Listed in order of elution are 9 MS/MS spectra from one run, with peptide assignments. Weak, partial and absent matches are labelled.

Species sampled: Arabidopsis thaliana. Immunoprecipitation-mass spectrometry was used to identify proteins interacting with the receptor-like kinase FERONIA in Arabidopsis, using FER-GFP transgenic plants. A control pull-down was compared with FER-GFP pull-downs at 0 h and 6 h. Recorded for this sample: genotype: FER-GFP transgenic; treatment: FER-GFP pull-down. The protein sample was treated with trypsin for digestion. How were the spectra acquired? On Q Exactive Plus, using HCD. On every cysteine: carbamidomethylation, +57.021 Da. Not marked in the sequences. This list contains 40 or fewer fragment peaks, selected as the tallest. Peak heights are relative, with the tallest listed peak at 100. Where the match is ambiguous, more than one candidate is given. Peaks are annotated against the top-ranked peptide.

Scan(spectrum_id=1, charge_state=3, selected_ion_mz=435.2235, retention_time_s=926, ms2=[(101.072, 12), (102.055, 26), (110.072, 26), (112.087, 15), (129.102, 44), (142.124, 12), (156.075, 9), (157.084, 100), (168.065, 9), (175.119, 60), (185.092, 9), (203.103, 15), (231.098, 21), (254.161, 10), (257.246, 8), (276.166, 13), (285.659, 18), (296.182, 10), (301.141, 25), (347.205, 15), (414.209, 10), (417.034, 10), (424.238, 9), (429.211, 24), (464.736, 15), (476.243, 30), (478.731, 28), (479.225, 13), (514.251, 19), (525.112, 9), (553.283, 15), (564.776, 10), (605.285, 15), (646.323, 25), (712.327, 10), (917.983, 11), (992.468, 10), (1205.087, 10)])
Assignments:
* 175.119 = y1
* 276.166 = y2
* 347.205 = y3
* 476.243 = y4
* 605.285 = y5
* 285.659 = b4^2+
* 414.209 = b6^2+
* 478.731 = b7^2+
* 514.251 = b8^2+
* 564.776 = b9^2+
* 296.182 = b2-17
* 424.238 = b3-17
* 553.283 = b4-17
* 429.211 = parent-17^3+
* 101.072 = Q immonium
* 102.055 = E immonium
* 112.087 = R-17 immonium
First choice: RRQEQEEATR at M+1
Confidence: 99%
Close rivals: none

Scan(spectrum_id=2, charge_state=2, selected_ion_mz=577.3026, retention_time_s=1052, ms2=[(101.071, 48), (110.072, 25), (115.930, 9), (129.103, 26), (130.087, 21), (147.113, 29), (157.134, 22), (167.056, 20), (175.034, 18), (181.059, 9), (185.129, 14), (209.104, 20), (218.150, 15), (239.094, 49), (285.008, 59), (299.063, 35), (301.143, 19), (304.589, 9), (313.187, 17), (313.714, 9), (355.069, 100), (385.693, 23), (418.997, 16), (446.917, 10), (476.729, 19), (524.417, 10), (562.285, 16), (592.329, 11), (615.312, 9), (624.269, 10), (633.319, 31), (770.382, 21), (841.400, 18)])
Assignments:
* 147.113 = y1
* 218.150 = y2
* 562.285 = y5
* 633.319 = y6
* 770.382 = y7
* 385.693 = y7^2+
* 185.129 = b2
* 313.187 = b3
* 592.329 = b6
* 129.103 = y1-18
* 130.087 = y1-17
* 615.312 = y6-18
* 476.729 = y9-17^2+
* 157.134 = a2
* 101.071 = Q immonium
* 110.072 = H immonium
First choice: LAQAHATENAK
Confidence: 99%
Close rivals: none
Error: +1.7 ppm; Species: Arabidopsis thaliana

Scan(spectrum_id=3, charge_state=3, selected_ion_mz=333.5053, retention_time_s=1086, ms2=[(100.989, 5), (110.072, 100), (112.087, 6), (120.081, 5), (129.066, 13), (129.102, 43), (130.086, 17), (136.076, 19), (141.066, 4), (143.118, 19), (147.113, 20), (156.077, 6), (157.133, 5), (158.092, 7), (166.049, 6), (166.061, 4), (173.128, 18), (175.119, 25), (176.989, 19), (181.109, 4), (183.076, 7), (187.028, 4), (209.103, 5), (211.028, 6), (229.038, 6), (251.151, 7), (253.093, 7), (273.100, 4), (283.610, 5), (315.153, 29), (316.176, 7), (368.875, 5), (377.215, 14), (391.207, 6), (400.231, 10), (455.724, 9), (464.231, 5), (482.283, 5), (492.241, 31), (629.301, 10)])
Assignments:
* 175.119 = y1
* 377.215 = y3
* 492.241 = y4
* 629.301 = y5
* 315.153 = y5^2+
* 464.231 = y8^2+
* 158.092 = y1-17
* 455.724 = y8-17^2+
* 183.076 = b2-17
* 251.151 = LH internal
* 253.093 = HD internal
* 110.072 = H immonium
* 112.087 = R-17 immonium
First choice: AQGLHDTTR
Confidence: 99%
Close rivals: none
Error: -0.0 ppm

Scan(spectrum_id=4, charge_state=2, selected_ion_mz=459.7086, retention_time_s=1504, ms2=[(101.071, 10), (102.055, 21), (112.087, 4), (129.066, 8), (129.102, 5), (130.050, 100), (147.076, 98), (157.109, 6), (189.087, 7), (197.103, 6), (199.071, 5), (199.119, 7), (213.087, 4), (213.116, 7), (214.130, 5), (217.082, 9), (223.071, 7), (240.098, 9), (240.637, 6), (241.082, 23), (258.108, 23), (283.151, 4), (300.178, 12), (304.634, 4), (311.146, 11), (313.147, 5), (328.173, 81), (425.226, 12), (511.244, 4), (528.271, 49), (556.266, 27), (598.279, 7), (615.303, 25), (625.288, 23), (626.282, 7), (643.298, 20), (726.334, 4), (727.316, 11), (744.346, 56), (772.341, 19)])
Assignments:
* 147.076 = y1
* 214.130 = b2
* 328.173 = b3
* 425.226 = b4
* 213.116 = b4^2+
* 556.266 = b5
* 643.298 = b6
* 772.341 = b7
* 129.066 = y1-18
* 130.050 = y1-17
* 258.108 = y2-18
* 197.103 = b2-17
* 311.146 = b3-17
* 625.288 = b6-18
* 313.147 = b6-18^2+
* 300.178 = a3
* 528.271 = a5
* 615.303 = a6
* 744.346 = a7
* 189.087 = SE-28 internal
* 199.071 = SE-18 internal
* 217.082 = SE internal
* 101.071 = Q immonium
* 102.055 = E immonium
* 112.087 = R-17 immonium
First choice: RGNPMSEQ
Confidence: 99%
Close rivals: none
Error: +0.1 ppm

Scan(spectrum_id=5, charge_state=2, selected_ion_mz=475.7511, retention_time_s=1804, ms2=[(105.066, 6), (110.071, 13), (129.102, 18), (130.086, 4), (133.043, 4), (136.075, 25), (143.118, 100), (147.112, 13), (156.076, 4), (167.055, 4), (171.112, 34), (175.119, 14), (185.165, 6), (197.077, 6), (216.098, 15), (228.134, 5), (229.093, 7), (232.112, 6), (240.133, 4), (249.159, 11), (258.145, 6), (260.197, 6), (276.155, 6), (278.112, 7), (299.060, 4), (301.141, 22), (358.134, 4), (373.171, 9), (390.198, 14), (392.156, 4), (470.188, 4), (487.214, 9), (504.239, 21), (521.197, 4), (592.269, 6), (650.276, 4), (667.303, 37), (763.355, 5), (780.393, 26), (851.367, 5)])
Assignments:
* 147.112 = y1
* 276.155 = y2
* 390.198 = y3
* 504.239 = y4
* 667.303 = y5
* 780.393 = y6
* 171.112 = b2
* 129.102 = y1-18
* 130.086 = y1-17
* 258.145 = y2-18
* 373.171 = y3-17
* 487.214 = y4-17
* 650.276 = y5-17
* 763.355 = y6-17
* 143.118 = a2
* 229.093 = NN internal
* 278.112 = YN internal
* 358.134 = NNE internal
* 392.156 = YNN internal
* 521.197 = YNNE internal
* 136.075 = Y immonium
First choice: AVIYNNEK
Confidence: 99%
Close rivals: none
Error: +0.8 ppm

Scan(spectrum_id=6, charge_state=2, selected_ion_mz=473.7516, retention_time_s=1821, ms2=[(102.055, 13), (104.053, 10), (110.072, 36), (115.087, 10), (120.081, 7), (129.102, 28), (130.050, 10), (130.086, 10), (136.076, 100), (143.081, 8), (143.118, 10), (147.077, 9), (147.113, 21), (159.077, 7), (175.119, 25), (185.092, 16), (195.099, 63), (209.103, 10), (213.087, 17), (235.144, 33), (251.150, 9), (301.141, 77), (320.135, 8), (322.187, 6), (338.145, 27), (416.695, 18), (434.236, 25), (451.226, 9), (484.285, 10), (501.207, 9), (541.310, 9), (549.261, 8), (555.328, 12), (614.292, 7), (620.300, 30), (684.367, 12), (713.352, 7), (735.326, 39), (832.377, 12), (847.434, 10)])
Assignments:
* 147.113 = y1
* 484.285 = y4
* 555.328 = y5
* 684.367 = y6
* 847.434 = y7
* 713.352 = b6
* 129.102 = y1-18
* 130.086 = y1-17
* 235.144 = a2
* 320.135 = EAH-18 internal
* 322.187 = AHL internal
* 338.145 = EAH internal
* 501.207 = YEAH internal
* 102.055 = E immonium
* 110.072 = H immonium
* 136.076 = Y immonium
First choice: VYEAHLSK
Confidence: 95%
Close rivals: none
Error: -3.5 ppm; Species: Arabidopsis thaliana

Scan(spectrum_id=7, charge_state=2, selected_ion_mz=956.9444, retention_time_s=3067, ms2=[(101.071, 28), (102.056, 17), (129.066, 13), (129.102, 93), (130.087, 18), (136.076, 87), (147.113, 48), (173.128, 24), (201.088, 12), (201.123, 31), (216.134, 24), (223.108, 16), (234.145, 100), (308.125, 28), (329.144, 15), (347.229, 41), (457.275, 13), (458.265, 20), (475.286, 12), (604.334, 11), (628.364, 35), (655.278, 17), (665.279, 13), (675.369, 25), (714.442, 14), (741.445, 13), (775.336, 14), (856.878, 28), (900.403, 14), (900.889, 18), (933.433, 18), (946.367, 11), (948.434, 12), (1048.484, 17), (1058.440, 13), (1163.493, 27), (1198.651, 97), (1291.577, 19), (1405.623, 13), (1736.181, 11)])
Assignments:
* 147.113 = y1
* 234.145 = y2
* 347.229 = y3
* 475.286 = y4
* 604.334 = y5
* 675.369 = y6
* 1048.484 = y9
* 1163.493 = y10
* 1291.577 = y11
* 1405.623 = y12
* 856.878 = y15^2+
* 900.403 = y16^2+
* 201.123 = b2
* 655.278 = b12^2+
* 129.102 = y1-18
* 130.087 = y1-17
* 216.134 = y2-18
* 457.275 = y4-18
* 458.265 = y4-17
* 173.128 = a2
* 948.434 = parent-17^2+
* 201.088 = EA internal
* 308.125 = SYG internal
* 329.144 = AEQ internal
* 101.071 = Q immonium
* 102.056 = E immonium
* 136.076 = Y immonium
First choice: ISYGSNKDDEEAEQLSK
Confidence: 99%
Close rivals: none
Error: +2.3 ppm

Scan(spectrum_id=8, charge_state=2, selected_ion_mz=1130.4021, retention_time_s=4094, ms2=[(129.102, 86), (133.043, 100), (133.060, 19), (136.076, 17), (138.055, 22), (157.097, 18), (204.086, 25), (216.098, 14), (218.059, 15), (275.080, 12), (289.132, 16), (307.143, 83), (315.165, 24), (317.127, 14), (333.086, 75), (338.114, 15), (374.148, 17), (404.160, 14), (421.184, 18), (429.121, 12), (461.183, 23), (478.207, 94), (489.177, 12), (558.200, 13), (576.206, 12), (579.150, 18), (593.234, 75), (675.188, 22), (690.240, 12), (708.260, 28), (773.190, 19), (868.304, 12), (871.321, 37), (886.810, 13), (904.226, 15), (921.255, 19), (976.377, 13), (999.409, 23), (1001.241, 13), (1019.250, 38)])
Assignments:
* 307.143 = y2
* 421.184 = y3
* 478.207 = y4
* 593.234 = y5
* 708.260 = y6
* 871.321 = y7
* 999.409 = y8
* 157.097 = b2
* 317.127 = b3
* 374.148 = b4
* 489.177 = b5
* 773.190 = b7
* 904.226 = b8
* 1019.250 = b9
* 404.160 = y3-17
* 461.183 = y4-17
* 576.206 = y5-17
* 690.240 = y6-18
* 1001.241 = b9-18
* 129.102 = a2
* 289.132 = a3
* 218.059 = CG internal
* 275.080 = NC internal
* 333.086 = CGD internal
* 133.043 = C(cam) immonium
* 136.076 = Y immonium
First choice: GVCGDMDMDEIKYDDGNCK with a calcium ion in place of two protons (+37.947 Da); the site is not settled
Confidence: 90%
Close rivals: none

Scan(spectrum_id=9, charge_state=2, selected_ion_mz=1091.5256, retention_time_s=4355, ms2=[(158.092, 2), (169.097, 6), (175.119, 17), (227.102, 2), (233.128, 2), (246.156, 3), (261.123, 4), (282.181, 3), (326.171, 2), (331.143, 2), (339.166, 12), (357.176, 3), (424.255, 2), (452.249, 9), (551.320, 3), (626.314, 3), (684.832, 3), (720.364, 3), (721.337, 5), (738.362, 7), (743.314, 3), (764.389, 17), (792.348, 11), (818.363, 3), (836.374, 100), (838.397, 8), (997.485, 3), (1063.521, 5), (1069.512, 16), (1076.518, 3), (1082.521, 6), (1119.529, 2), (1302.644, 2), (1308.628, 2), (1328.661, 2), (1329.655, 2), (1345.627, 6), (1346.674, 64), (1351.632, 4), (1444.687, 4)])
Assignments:
* 175.119 = y1
* 246.156 = y2
* 738.362 = y6
* 1063.521 = y9
* 1346.674 = y12
* 997.485 = y18^2+
* 357.176 = b4
* 836.374 = b8
* 1119.529 = b11
* 1345.627 = b13
* 1444.687 = b14
* 158.092 = y1-17
* 721.337 = y6-17
* 1328.661 = y12-18
* 1329.655 = y12-17
* 339.166 = b4-18
* 452.249 = b5-18
* 818.363 = b8-18
* 1082.521 = parent-18^2+
* 169.097 = PA internal
* 227.102 = PE internal
* 233.128 = PY-28 internal
* 261.123 = PY internal
* 282.181 = PAL internal
* 326.171 = VPE internal
First choice: TSPALTQDPSVPEVPYMTAR with a sodium ion in place of a proton (+21.982 Da) (unlocalised)
Confidence: 40%
Close rivals: something unlisted 60%